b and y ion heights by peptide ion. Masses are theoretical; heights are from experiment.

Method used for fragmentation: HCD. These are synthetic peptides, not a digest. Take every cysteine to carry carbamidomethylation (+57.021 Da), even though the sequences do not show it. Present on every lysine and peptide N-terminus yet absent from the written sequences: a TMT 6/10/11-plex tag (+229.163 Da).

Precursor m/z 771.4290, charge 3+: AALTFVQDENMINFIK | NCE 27
376.276=77 = y1
485.328=8 = b3
489.360=58 = y2
586.376=15 = b4
636.428=31 = y3
733.445=38 = b5
750.471=100 = y4
832.513=42 = b6
863.555=35 = y5
960.572=23 = b7
994.596=12 = y6
1075.599=8 = b8
1108.639=12 = y7
1204.641=12 = b9
1318.684=12 = b10
1449.724=8 = b11

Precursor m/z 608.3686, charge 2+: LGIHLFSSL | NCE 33
110.071=9 = imm H
132.102=1 = y1
219.134=7 = y2
306.166=4 = y3
325.713=100 = b4(2+)
343.254=1 = b1
382.255=71 = b5(2+)
400.276=3 = b2
453.234=3 = y4
455.789=27 = b6(2+)
499.305=22 = b7(2+)
513.360=24 = b3
566.318=1 = y5
650.419=34 = b4
703.377=2 = y6
763.503=13 = b5
910.571=3 = b6

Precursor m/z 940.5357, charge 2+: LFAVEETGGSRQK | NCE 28
343.254=100 = b1
376.276=31 = y1
481.783=11 = y7(2+)
490.323=65 = b2
504.334=17 = y2
546.304=7 = y8(2+)
561.360=82 = b3
660.428=51 = b4
688.872=8 = b11(2+)
752.901=10 = b12(2+)
769.412=17 = y12(2+)
789.471=41 = b5
804.489=10 = y5
861.510=27 = y6
918.513=58 = b6
962.558=49 = y7
1019.561=15 = b7
1076.583=5 = b8
1091.601=44 = y8
1133.604=5 = b9
1220.636=68 = b10
1319.712=46 = y10
1376.737=6 = b11
1390.749=51 = y11
1504.796=9 = b12
1537.817=85 = y12

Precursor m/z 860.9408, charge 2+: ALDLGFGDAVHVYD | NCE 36
297.108=6 = y2
301.207=19 = b1
414.291=21 = b2
529.318=78 = b3
533.235=19 = y4
642.402=35 = b4
663.356=54 = b11(2+)
699.424=82 = b5
712.890=9 = b12(2+)
846.492=23 = b6
903.514=10 = b7
1018.541=76 = b8
1089.578=100 = b9
1188.646=89 = b10

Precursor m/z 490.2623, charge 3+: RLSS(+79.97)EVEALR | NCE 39
175.119=100 = y1
193.639=25 = b1(2+)
250.181=6 = b2(2+)
288.203=13 = y2
293.697=10 = b3(2+)
359.240=47 = y3
386.271=10 = b1
488.283=73 = y4
587.351=33 = y5
716.394=11 = y6

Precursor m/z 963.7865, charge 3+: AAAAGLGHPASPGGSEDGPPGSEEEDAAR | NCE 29
175.119=8 = y1
246.156=3 = y2
301.207=6 = b1
317.193=26 = y3
372.244=5 = b2
432.220=6 = y4
439.756=65 = b8(2+)
443.282=8 = b3
488.282=13 = b9(2+)
514.319=10 = b4
523.801=42 = b10(2+)
561.263=6 = y5
567.317=52 = b11(2+)
571.340=16 = b5
579.257=13 = y11(2+)
607.768=2 = y12(2+)
615.843=2 = b12(2+)
644.354=6 = b13(2+)
672.865=6 = b14(2+)
684.424=23 = b6
690.305=8 = y6
716.381=5 = b15(2+)
741.446=82 = b7
780.902=10 = b16(2+)
819.348=5 = y7
838.416=50 = b17(2+)
866.926=16 = b18(2+)
878.505=76 = b8
878.866=39 = y18(2+)
906.380=6 = y8
915.453=6 = b19(2+)
922.382=13 = y19(2+)
992.490=3 = b21(2+)
1006.427=42 = y21(2+)
1046.594=8 = b10
1060.454=21 = y10
1074.957=2 = y22(2+)
1103.468=3 = y23(2+)
1133.626=13 = b11
1157.507=24 = y11
1165.048=2 = b24(2+)
1214.528=100 = y12
1287.083=5 = b26(2+)
1295.076=2 = y28(2+)
1329.555=16 = y13
1358.120=2 = b28(2+)
1458.598=6 = y14
1545.630=6 = y15
1602.651=6 = y16
1659.673=10 = y17
1675.824=2 = b17
1732.845=3 = b18
1756.726=45 = y18
1843.758=13 = y19
1914.795=3 = y20

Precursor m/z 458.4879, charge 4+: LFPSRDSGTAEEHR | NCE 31
156.593=16 = y2(2+)
175.119=67 = y1
221.114=8 = y3(2+)
285.635=9 = y4(2+)
312.178=71 = y2
321.154=15 = y5(2+)
343.254=33 = b1
371.678=4 = y6(2+)
415.758=4 = b5(2+)
441.220=65 = y3
447.876=3 = y12(3+)
473.271=10 = b6(2+)
490.323=29 = b2
516.787=13 = b7(2+)
545.298=92 = b8(2+)
570.263=65 = y4
595.822=100 = b9(2+)
631.341=71 = b10(2+)
641.300=28 = y5
671.311=10 = y12(2+)
674.407=18 = b4
695.862=42 = b11(2+)
744.845=5 = y13(2+)
760.383=12 = b12(2+)

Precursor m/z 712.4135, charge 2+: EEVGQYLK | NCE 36
359.213=51 = b1
376.276=75 = y1
488.255=100 = b2
489.360=47 = y2
587.324=49 = b3
644.345=30 = b4
652.423=46 = y3
772.404=69 = b5
780.482=16 = y4
837.503=81 = y5
935.467=58 = b6
936.572=41 = y6
1048.551=42 = b7
1065.614=37 = y7